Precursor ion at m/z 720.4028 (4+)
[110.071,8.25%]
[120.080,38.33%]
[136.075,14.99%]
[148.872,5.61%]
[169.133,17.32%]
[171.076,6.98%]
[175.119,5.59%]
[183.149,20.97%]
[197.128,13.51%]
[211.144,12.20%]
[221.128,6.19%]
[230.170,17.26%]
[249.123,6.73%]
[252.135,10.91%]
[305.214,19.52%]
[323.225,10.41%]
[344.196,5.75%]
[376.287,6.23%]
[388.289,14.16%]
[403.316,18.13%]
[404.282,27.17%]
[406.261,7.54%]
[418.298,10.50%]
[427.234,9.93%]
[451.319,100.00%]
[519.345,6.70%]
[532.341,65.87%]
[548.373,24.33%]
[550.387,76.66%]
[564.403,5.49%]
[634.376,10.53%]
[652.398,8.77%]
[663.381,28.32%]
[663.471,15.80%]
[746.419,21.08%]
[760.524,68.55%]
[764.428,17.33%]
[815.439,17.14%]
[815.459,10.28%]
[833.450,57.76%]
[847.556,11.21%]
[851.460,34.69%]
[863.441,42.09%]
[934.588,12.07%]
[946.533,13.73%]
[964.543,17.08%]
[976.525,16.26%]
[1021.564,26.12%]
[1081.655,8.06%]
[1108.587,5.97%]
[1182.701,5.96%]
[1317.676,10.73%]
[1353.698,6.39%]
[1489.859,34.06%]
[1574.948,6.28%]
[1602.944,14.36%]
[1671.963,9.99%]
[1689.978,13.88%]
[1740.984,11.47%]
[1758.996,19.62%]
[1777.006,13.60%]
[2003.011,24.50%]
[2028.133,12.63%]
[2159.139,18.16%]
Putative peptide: [+304.2071]-VQMTSLGSTGSPVFTFSSPIVK[+304.2071]
Match probability: 0.99
Mods: a TMTpro tag on the N-terminus and a TMTpro tag on K22 | Error: +0.5 ppm | Matched intensity: 63% | Cleavages seen: 17 of 21 | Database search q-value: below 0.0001 | Protein's organism: Mus musculus | Order not fixed by the main ion series: T9-S11, P12-F14
Fragment matches: immonium F (120.080), int PV-CO (169.133), int PI-CO (183.149), int PV (197.128), int PI (211.144), int FT-CO (221.128), int FT (249.123), cleaved tag (305.214), int PVF (344.196), a1 (376.287), b1 (404.282), y1 (451.319), b2 (532.341), y2 (550.387), b3 (663.381), y3 (663.471), b4-H2O (746.419), y4 (760.524), b4 (764.428), b5-H2O (833.450), y5 (847.556), b5 (851.460), y6 (934.588), b6-H2O (946.533), b6 (964.543), b7 (1021.564), y7 (1081.655), b8 (1108.587), y8 (1182.701), b11 (1353.698), y17 (2028.133)

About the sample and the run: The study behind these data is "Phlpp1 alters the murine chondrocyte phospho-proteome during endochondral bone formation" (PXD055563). Species: Mus musculus. Cleaved with trypsin. Instrument = Orbitrap Fusion Lumos.